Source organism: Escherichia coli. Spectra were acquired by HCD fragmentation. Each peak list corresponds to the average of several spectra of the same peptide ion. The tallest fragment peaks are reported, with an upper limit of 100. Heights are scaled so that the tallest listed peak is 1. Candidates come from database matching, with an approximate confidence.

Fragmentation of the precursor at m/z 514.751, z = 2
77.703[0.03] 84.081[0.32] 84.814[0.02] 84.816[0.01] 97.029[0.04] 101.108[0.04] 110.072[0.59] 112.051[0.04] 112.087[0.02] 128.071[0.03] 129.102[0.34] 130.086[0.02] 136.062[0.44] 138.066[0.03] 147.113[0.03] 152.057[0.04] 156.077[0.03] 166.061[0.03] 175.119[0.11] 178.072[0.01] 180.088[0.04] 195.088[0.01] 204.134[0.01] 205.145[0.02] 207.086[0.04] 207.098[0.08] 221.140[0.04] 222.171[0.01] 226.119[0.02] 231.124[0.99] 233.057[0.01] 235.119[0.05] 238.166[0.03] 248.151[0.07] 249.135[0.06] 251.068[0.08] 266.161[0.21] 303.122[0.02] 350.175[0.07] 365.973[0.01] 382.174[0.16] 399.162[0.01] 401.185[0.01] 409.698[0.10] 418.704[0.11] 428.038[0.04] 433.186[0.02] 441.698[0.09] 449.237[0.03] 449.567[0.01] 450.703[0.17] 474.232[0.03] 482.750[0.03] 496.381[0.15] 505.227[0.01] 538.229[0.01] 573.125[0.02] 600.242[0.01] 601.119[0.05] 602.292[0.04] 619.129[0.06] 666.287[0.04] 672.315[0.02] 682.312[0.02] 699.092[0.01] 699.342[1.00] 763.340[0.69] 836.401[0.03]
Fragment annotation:
imm(K-NH3) 84.08
a1 101.11
imm(H) 110.07
imm(R-NH3) 112.09
y1 175.12
a2 238.17
b2-H2O 248.15
b2-NH3 249.14
b2 266.16
y6-CH4SO 2+ 350.18
y6 2+ 382.17
y7-CH4SO 2+ 418.70
y7-H2O 2+ 441.70
y7 2+ 450.70
y4-CH4SO 474.23
p-CH4SO 2+ 482.75
y4 538.23
y5-CH4SO 602.29
y5 666.29
y6-CH4SO 699.34
y6 763.34
y7-CH4SO 836.40
Proposed sequence: KHPQM(+15.99)SER
Certainty: 99%
Order not fixed by the main ion series: M5-E7